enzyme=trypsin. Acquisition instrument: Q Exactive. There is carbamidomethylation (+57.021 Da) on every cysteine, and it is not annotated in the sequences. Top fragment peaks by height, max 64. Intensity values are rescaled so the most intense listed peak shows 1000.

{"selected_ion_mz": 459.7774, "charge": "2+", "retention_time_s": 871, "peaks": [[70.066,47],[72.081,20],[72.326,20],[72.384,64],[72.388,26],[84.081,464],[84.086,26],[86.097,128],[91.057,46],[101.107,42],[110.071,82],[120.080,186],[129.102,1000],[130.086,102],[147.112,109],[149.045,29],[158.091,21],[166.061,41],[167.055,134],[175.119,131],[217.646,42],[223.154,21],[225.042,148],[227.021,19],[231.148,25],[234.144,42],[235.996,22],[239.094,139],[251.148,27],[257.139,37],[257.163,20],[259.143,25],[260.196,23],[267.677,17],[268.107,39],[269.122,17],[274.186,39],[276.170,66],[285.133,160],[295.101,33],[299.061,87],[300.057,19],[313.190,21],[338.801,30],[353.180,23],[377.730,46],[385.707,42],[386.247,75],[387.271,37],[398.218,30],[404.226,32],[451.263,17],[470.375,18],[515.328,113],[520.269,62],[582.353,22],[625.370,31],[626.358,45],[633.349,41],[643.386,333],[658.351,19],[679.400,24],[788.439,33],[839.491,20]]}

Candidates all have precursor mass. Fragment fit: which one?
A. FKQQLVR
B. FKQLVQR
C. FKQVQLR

A: FKQQLVR. The matched b and y ions number 8 for A, 6 for B and 6 for C.

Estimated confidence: 0.99
Identified fragments:
mz,ion
84.081,immonium K-NH3
643.386,y5
120.080,immonium F
175.119,y1
86.097,immonium L/I
515.328,y4
386.247,y6^2+
276.170,b2
377.730,y6-NH3^2+
626.358,y5-NH3
101.107,immonium K
274.186,y2
387.271,y3
404.226,b3
259.143,b2-NH3
158.091,y1-NH3
257.163,y2-NH3
72.081,immonium V
451.263,precursor-NH3^2+